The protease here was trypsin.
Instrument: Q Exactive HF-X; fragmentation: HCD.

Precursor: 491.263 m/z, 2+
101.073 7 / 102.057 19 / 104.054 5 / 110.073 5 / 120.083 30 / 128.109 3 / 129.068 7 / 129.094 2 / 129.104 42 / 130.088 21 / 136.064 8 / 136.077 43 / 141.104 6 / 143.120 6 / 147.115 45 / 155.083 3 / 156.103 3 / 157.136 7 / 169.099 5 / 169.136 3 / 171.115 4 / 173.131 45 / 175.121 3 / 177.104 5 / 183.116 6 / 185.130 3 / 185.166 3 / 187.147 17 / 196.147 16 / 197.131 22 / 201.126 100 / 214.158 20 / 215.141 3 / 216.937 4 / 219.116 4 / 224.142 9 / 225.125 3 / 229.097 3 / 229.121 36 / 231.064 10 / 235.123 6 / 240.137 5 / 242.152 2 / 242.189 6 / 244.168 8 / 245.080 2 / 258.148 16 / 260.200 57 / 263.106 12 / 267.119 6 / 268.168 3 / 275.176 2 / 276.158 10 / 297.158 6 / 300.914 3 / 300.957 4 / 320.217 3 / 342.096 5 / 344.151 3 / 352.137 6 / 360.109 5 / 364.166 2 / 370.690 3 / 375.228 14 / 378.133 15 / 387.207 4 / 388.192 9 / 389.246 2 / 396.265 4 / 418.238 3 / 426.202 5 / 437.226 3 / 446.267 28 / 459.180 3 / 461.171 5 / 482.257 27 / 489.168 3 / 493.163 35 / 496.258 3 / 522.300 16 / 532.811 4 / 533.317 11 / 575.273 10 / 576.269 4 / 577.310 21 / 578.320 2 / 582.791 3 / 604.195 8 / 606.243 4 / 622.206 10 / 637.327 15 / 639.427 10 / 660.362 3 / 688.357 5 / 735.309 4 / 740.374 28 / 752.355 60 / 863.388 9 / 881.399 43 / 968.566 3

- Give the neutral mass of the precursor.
  Take the m/z, subtract 1.00728, multiply what remains by 2, and you get 980.511 Da.

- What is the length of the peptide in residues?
  8 residues in total.

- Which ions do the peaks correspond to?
  147.115 = y1 +K, 276.158 = y2 +E, 389.246 = y3 +I, 446.267 = y4 +G, 577.310 = y5 +M, 740.374 = y6 +Y, 370.690 = y6^2+, 242.152 = b2 +QI, 129.104 = y1-H2O, 130.088 = y1-NH3, 258.148 = y2-H2O, 224.142 = b2-H2O, 225.125 = b2-NH3, 387.207 = b3-H2O, 388.192 = b3-NH3, 575.273 = b5-H2O, 688.357 = b6-H2O, 101.073 = a1, 214.158 = a2, 482.257 = precursor-H2O^2+, 352.137 = internal-YMG, 102.057 = immonium E, 104.054 = immonium M, 136.077 = immonium Y

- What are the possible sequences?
  QIYMGIEK (secure)
Further peaks fit a co-eluting peptide: VEDDFDIK [z=2] - 229.121 = b2, 260.200 = y2, 344.151 = b3, 375.228 = y3, 459.180 = b4, 522.300 = y4, 637.327 = y5, 752.355 = y6, 881.399 = y7